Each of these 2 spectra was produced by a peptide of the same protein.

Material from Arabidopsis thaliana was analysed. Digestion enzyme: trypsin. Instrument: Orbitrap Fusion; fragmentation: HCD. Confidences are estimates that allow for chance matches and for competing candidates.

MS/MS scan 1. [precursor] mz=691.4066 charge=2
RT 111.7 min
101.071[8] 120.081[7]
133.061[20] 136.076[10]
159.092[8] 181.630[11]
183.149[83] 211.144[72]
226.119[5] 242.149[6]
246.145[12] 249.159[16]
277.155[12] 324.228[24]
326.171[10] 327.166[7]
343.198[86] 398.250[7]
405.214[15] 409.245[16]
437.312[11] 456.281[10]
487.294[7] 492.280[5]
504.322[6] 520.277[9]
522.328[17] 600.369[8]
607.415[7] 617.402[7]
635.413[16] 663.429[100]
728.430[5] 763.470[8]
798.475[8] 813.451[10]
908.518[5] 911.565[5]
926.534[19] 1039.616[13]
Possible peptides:
1. YIQPTPILLPIN | 0.99
Fragment ions: imm. Q = 101.071; y1 = 133.061; imm. Y = 136.076; y2 = 246.145; a2 = 249.159; b2 = 277.155; internal PIL = 324.228; y3-NH3 = 326.171; internal QPT = 327.166; y3 = 343.198; b3 = 405.214; internal PTPI = 409.245; internal PILL = 437.312; y4 = 456.281; internal PTPIL = 522.328; internal PTPILL = 635.413; b7 = 813.451; b8-H2O = 908.518; b8 = 926.534; b9 = 1039.616

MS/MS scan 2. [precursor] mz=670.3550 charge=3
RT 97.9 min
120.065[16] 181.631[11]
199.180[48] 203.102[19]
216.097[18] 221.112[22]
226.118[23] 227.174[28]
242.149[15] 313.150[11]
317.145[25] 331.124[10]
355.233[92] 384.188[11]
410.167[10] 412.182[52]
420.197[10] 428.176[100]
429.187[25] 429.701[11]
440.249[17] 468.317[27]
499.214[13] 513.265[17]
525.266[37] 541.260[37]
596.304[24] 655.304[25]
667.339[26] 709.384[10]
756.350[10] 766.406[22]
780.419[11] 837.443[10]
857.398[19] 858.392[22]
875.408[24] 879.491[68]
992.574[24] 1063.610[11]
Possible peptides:
1. IIQLPQGELAAPTNDINTT | 0.99
Fragment ions: y1 = 120.065; a2 = 199.180; y2-H2O = 203.102; internal TN = 216.097; y2 = 221.112; internal PQ = 226.118; b2 = 227.174; internal IQ = 242.149; internal PTN = 313.150; y3-H2O = 317.145; internal TND = 331.124; b3 = 355.233; internal APTN = 384.188; internal PQGE = 412.182; internal PTND = 428.176; b4 = 468.317; internal PQGEL = 525.266; internal PTNDI = 541.260; internal PQGELA = 596.304; internal PTNDIN = 655.304; y8-H2O = 857.398; y8 = 875.408; b8 = 879.491; b9 = 992.574; b10 = 1063.610

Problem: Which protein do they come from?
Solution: ATP synthase subunit a, chloroplastic (atpI, P56758).

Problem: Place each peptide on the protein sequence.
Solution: IIQLPQGELAAPTNDINTT (121-139), YIQPTPILLPIN (166-177).

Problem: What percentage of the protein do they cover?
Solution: Of the 249 residues in the protein, the peptides cover 31, or 12%.